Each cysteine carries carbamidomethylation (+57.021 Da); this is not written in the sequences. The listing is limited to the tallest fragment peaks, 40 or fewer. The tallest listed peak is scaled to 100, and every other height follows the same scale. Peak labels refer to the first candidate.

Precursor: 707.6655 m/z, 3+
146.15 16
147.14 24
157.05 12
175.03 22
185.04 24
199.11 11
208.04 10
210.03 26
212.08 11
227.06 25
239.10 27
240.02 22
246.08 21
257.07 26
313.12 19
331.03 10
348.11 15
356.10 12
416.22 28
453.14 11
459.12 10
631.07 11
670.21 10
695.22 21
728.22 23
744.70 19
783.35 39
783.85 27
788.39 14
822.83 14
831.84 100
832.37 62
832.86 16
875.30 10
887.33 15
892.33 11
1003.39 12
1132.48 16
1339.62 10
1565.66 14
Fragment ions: y1 +K 147.14 | y2 +V 246.08 | y4 +GL 416.22 | y7 +KEN[Deamidated] 788.39 | y11 1339.62 | y11++ 670.21 | y13 +PE 1565.66 | y13++ 783.35 | y14++ +P 831.84 | b3 +TTQ 331.03 | b4 +Q 459.12 | y14-H2O++ 822.83 | b2-H2O 185.04 | b3-H2O 313.12 | a2 175.03 | y15-NH3++ or y15-H2O++ 887.33
Peptide: TTQQPPEECDFKEN[Deamidated]GLVK (prob. 85%)
Chemical formula: C90H141N23O34S
Mass error: +0.7 ppm
Intensity explained: 45%
Measured neutral mass: 2119.975 Da

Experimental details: Digestion enzyme: trypsin. Fragmentation was carried out by HCD. The fragment scans are low resolution (about ±0.5 m/z).